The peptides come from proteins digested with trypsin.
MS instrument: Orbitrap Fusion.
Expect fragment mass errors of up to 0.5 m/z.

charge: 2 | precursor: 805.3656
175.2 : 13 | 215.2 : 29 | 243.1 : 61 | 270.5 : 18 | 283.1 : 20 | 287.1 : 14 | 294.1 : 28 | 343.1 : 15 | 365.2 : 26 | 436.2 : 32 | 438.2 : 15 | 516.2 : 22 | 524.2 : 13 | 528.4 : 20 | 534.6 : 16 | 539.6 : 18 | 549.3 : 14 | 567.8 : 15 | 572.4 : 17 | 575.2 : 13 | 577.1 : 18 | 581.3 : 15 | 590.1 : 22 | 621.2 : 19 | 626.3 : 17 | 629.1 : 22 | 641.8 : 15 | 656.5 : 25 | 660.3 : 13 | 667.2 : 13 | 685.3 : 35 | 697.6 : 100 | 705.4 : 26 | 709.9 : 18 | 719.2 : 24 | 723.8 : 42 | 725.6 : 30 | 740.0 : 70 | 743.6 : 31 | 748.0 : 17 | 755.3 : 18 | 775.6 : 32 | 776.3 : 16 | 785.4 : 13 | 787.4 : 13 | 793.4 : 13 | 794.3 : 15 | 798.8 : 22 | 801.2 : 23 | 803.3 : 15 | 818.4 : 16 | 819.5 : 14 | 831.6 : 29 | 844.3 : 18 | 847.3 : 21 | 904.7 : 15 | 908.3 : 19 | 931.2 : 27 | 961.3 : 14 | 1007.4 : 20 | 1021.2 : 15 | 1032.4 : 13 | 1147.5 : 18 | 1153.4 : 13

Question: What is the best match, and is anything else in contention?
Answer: {"LEASSDVDDELAAM[Oxidation]K": 0.99}

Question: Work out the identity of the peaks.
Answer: y14-H2O 2+ = 740.0, b2 = 243.1, y4 = 436.2, y2 = 294.1, y3 = 365.2, y9 = 1007.4, y8 = 908.3, y7-NH3 = 776.3, y5 = 549.3, a6 = 575.2, y6-H2O = 660.3, y7 = 793.4